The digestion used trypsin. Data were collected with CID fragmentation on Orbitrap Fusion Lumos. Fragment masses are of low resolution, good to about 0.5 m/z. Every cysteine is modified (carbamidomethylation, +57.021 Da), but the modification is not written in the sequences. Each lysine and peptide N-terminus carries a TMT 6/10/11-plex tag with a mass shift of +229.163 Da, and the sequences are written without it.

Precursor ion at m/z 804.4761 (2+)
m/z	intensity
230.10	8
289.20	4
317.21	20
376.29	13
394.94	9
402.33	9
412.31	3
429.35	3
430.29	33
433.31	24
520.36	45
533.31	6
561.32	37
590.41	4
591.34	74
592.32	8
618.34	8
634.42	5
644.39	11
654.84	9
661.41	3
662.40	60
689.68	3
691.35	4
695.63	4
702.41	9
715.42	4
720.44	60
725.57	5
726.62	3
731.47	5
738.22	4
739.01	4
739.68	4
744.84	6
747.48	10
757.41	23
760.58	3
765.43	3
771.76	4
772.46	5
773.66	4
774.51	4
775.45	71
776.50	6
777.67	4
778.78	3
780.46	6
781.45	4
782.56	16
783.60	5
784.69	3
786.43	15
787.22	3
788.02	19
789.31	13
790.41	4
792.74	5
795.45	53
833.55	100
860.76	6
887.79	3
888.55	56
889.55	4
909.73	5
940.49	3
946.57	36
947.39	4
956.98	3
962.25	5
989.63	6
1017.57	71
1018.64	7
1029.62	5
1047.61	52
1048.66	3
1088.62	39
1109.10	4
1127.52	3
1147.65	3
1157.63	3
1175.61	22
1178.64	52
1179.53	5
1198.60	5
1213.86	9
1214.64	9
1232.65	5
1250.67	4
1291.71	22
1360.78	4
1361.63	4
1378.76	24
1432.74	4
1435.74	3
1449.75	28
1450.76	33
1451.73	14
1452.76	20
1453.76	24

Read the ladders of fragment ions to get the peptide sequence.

A neutral mass of 1606.938 Da follows from the precursor at m/z 804.4761 with charge 2+.

y ions in order from the C-terminus, measured from water plus a proton (19.018):
y1 376.29: +357.27 = K(+229.16)
y2 433.31: +57.02 = G
y3 520.36: +87.05 = S
y4 591.34: +70.98 = A
y5 720.44: +129.10 = E
y6 833.55: +113.11 = L/I
y7 946.57: +113.02 = L/I
y8 1047.61: +101.04 = T
y9 1178.64: +131.03 = M
y10 1291.71: +113.07 = L/I
Spacing between the final y ion and MH+: 316.23 = S with the terminal +229.16

b series, N-terminal residue first, counted from a proton (1.007):
b1 317.21: +316.20 = S with the terminal +229.16
b2 430.29: +113.08 = L/I
b3 561.32: +131.03 = M
b4 662.40: +101.08 = T
b5 775.45: +113.05 = L/I
b6 888.55: +113.10 = L/I
b7 1017.57: +129.02 = E
b8 1088.62: +71.05 = A
b9 1175.61: +86.99 = S
b10 1232.65: +57.04 = G
Spacing between the final b ion and MH+ minus water: 357.28 = K(+229.16)

The assignment is SIMTILEASGK, and calculation gives its mass as 1606.937 Da. These steps cannot tell L from I.

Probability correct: 0.99
Peak identities: 289.20 a1, 317.21 b1, 376.29 y1, 402.33 a2, 412.31 b2-H2O, 430.29 b2, 433.31 y2, 520.36 y3, 533.31 a3, 561.32 b3, 591.34 y4, 592.32 y4+i, 634.42 a4, 644.39 b4-H2O, 662.40 b4, 702.41 y5-H2O, 720.44 y5, 747.48 a5, 757.41 b5-H2O, 775.45 b5, 776.50 b5+i, 795.45 precursor-H2O²⁺, 833.55 y6, 888.55 b6, 889.55 b6+i, 946.57 y7, 947.39 y7+i, 989.63 a7, 1017.57 b7, 1018.64 b7+i, 1029.62 y8-H2O, 1047.61 y8, 1048.66 y8+i, 1088.62 b8, 1147.65 a9, 1157.63 b9-H2O, 1175.61 b9, 1178.64 y9, 1179.53 y9+i, 1232.65 b10, 1291.71 y10